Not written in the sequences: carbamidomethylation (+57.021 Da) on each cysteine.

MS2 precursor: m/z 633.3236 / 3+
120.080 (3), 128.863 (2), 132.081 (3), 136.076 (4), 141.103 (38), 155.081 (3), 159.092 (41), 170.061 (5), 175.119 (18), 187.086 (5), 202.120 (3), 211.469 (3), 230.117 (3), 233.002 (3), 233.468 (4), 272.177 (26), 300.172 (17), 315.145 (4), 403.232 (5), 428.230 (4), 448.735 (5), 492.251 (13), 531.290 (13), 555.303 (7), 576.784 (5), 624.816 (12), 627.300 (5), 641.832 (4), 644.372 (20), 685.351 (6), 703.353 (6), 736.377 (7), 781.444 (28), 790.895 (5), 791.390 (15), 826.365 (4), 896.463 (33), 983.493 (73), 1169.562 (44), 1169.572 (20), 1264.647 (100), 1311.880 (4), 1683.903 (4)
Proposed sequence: IWQTSLWSN[Deamidated]HIQVER, firm
Modified residues: deamidation on N9 | Elemental formula: C86H128N24O25 | Calculated mass: 1896.9482 Da | Error: +0.4 ppm | Explained intensity: 73% | Cleavages seen: 12 of 14 | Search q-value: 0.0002 | Neutral mass: 1896.949 Da
What each peak is: [(159.092, "immonium W"), (175.119, "y1"), (202.120, "y3(2+)"), (272.177, "a2"), (300.172, "b2"), (315.145, "internal WQ"), (403.232, "y3"), (428.230, "b3"), (448.735, "y7(2+)"), (492.251, "y8(2+)"), (531.290, "y4"), (576.784, "y9-NH3(2+)"), (641.832, "y10(2+)"), (644.372, "y5"), (685.351, "y11(2+)"), (781.444, "y6"), (790.895, "y13-H2O(2+)"), (791.390, "y13-NH3(2+)"), (896.463, "y7"), (983.493, "y8"), (1169.572, "y9"), (1264.647, "y10-H2O")]

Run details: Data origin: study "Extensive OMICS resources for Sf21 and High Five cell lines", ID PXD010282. The study covers Spodoptera frugiperda and Trichoplusia ni. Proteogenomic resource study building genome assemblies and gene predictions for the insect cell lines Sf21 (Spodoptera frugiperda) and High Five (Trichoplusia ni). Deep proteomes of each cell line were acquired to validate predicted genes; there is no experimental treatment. Sample conditions: strain: High Five; material: cells; extract: tryptic peptides, high pH reversed-phase prefractionated; method: MaxQuant Andromeda peak list, HCD FTMS. The peptides result from digestion with trypsin. Where isotope peaks gave a fragment's charge, it was converted to its singly charged m/z.